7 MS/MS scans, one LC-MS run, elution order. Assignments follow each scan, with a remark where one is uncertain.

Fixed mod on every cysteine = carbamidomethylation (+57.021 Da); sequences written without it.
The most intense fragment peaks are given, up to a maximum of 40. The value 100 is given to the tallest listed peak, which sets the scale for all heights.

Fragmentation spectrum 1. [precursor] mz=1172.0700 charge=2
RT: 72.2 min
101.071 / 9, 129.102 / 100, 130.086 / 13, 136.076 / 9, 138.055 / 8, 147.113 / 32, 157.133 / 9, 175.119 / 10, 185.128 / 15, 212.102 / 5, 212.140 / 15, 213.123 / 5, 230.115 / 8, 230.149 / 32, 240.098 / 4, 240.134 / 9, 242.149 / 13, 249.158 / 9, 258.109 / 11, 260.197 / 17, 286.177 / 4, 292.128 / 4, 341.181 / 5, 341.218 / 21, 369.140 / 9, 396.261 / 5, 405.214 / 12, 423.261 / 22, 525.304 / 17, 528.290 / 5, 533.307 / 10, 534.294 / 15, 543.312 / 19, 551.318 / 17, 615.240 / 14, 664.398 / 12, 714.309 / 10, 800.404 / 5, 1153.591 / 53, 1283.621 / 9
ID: LATKEQEMQECTTQIQYLK picked at isotope +1 (fair); or LATKEQEMQ(+0.98)ECTTQIQYLK (speculative)
Species: Homo sapiens
Assigned peaks for the leading candidate: 147.113 [y1], 260.197 [y2], 423.261 [y3], 551.318 [y4], 664.398 [y5], 1283.621 [y10], 185.128 [b2], 286.177 [b3], 543.312 [b5], 800.404 [b7], 129.102 [y1-H2O], 130.086 [y1-NH3], 533.307 [y4-H2O], 534.294 [y4-NH3], 396.261 [b4-H2O], 525.304 [b5-H2O], 157.133 [a2], 405.214 [internal IQY], 101.071 [imm(Q)], 136.076 [imm(Y)]

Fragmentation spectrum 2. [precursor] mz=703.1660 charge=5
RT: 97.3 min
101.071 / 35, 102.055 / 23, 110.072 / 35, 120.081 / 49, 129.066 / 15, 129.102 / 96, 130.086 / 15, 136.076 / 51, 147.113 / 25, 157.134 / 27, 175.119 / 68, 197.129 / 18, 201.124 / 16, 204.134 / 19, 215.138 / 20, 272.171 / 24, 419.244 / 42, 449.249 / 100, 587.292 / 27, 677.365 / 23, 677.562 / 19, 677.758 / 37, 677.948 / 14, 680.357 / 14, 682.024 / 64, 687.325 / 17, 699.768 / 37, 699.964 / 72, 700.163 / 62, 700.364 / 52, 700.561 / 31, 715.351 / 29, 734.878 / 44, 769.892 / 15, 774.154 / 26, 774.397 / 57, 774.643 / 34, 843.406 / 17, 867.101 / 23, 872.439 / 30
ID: ELRRQVDQLTNDKARVEVERDNLAEDIMR (tentative)
Assigned peaks: 175.119 [y1], 419.244 [y3], 682.024 [y17^3], 872.439 [y22^3], 449.249 [b7^2], 677.365 [b11^2], 734.878 [b12^2], 102.055 [a1], 215.138 [a2], 699.768 [precursor-NH3^5], 101.071 [imm(Q)], 699.964 [precursor-NH3^5+i], 700.163 [precursor-NH3^5+2i], 700.364 [precursor-NH3^5+3i]

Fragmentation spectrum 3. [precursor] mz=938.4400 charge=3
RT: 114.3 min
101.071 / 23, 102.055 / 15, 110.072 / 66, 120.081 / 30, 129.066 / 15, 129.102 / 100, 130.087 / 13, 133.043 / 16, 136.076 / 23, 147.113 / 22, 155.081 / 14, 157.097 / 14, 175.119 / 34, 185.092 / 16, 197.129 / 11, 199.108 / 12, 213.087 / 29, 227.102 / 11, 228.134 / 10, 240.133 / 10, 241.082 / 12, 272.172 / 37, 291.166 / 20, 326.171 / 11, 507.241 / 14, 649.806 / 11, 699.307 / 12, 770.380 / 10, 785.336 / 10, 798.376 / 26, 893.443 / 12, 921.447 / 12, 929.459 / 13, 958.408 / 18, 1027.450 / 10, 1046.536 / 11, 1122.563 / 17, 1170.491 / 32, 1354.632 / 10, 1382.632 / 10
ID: ERYSYVCPDLVKEFNKYDTDGSK (good)
Species: Homo sapiens
Assigned peaks: 147.113 [y1], 291.166 [y3], 507.241 [y5], 785.336 [y7], 699.307 [b5], 798.376 [b6], 958.408 [b7], 1170.491 [b9], 1382.632 [b11], 129.102 [y1-H2O], 130.087 [y1-NH3], 102.055 [a1], 770.380 [a6], 326.171 [internal PDL], 120.081 [imm(F)], 133.043 [imm(C(cam))], 136.076 [imm(Y)]

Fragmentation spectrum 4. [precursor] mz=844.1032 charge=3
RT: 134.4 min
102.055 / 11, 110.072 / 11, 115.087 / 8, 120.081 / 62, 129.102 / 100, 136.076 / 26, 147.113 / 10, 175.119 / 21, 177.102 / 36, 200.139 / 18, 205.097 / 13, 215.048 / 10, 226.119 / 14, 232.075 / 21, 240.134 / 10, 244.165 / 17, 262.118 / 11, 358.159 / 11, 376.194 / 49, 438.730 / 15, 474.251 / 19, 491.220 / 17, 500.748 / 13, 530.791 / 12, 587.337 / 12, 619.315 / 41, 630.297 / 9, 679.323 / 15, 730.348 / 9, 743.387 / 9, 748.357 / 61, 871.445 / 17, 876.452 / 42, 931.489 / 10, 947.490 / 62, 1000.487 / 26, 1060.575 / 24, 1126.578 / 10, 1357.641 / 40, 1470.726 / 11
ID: ACLERIQELEDLLAKEKDNSR (firm)
Species: Homo sapiens
Assigned peaks: 175.119 [y1], 376.194 [y3], 491.220 [y4], 619.315 [y5], 748.357 [y6], 876.452 [y7], 438.730 [y7^2], 947.490 [y8], 474.251 [y8^2], 1060.575 [y9], 530.791 [y9^2], 587.337 [y10^2], 232.075 [b2], 630.297 [b5], 743.387 [b6], 871.445 [b7], 1000.487 [b8], 500.748 [b8^2], 1357.641 [b11], 679.323 [b11^2], 1470.726 [b12], 730.348 [y6-H2O], 200.139 [internal AK], 358.159 [internal LED], 102.055 [imm(E)]

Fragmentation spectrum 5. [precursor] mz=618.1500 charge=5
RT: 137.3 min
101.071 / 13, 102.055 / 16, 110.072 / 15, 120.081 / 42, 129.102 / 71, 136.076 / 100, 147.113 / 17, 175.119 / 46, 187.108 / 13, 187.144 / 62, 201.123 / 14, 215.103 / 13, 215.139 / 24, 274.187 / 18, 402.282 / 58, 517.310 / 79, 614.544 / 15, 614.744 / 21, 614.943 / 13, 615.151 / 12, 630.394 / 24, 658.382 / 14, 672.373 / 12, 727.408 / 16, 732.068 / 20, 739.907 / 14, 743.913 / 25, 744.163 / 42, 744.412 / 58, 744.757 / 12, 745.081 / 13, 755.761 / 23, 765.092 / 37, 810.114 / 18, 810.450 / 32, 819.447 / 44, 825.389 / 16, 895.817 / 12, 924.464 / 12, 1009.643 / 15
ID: LSRLQEKEELRELNDRLAVYIDKVR picked at isotope +1 (good)
Species: Homo sapiens
Assigned peaks: 175.119 [y1], 274.187 [y2], 402.282 [y3], 517.310 [y4], 630.394 [y5], 658.382 [y16^3], 744.412 [y18^3], 201.123 [b2], 727.408 [b6], 732.068 [b18^3], 765.092 [b19^3], 819.447 [b20^3], 614.544 [precursor-NH3^5], 101.071 [imm(Q)], 102.055 [imm(E)], 136.076 [imm(Y)], 614.744 [precursor-NH3^5+i], 614.943 [precursor-NH3^5+2i]

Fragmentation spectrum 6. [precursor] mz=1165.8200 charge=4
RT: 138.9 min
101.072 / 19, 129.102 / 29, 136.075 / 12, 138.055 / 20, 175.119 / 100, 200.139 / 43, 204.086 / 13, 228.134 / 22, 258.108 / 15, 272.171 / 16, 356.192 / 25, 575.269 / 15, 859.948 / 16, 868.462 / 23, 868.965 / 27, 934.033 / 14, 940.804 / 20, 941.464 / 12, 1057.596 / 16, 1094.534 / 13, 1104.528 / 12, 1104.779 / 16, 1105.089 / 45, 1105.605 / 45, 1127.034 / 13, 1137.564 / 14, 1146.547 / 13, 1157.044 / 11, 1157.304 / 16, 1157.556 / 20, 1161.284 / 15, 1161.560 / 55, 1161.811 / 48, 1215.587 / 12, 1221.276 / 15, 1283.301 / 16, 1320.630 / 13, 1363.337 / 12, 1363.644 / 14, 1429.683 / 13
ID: NLQEAEEWYKSKFADLSEAANRNNDALRQAKQESTEYRR picked at isotope +1 (tentative)
Assigned peaks: 175.119 [y1], 868.462 [y14^2], 940.804 [y24^3], 228.134 [b2], 356.192 [b3], 859.948 [y14-NH3^2], 200.139 [a2], 101.072 [imm(Q)], 136.075 [imm(Y)], 868.965 [y14^2+i]

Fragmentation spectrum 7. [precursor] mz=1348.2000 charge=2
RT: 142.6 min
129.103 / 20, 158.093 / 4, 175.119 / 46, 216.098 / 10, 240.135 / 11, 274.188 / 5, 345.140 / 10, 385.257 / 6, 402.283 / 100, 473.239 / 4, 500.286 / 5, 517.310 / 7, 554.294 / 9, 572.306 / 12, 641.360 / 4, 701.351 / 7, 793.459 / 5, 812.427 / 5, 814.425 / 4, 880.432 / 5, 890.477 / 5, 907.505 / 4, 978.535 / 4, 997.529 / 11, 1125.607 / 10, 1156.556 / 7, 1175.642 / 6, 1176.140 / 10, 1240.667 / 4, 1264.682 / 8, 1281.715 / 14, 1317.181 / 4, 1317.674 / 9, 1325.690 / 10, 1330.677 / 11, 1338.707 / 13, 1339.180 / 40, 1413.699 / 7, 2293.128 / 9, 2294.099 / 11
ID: TNEKVELQELNDRFANYIDKVR picked at isotope +1 (good)
Species: Homo sapiens
Assigned peaks: 175.119 [y1], 274.188 [y2], 402.283 [y3], 517.310 [y4], 793.459 [y6], 907.505 [y7], 978.535 [y8], 1125.607 [y9], 1281.715 [y10], 812.427 [y13^2], 997.529 [y16^2], 1175.642 [y19^2], 216.098 [b2], 345.140 [b3], 473.239 [b4], 572.306 [b5], 701.351 [b6], 814.425 [b7], 1413.699 [b12], 2293.128 [b19], 158.093 [y1-NH3], 385.257 [y3-NH3], 500.286 [y4-NH3], 890.477 [y7-NH3], 1264.682 [y10-NH3], 554.294 [b5-H2O], 1338.707 [precursor-H2O^2], 1339.180 [precursor-NH3^2], 1176.140 [y19^2+i]

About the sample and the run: Sample organism: Homo sapiens. Conditions of this sample: material: peripheral blood mononuclear cells; treatment: inflammatory stimulation plus dexamethasone; extract: nuclear proteins; method: Q Exactive LC-MS/MS. The proteins were cleaved with trypsin. The peptide ions were fragmented by HCD.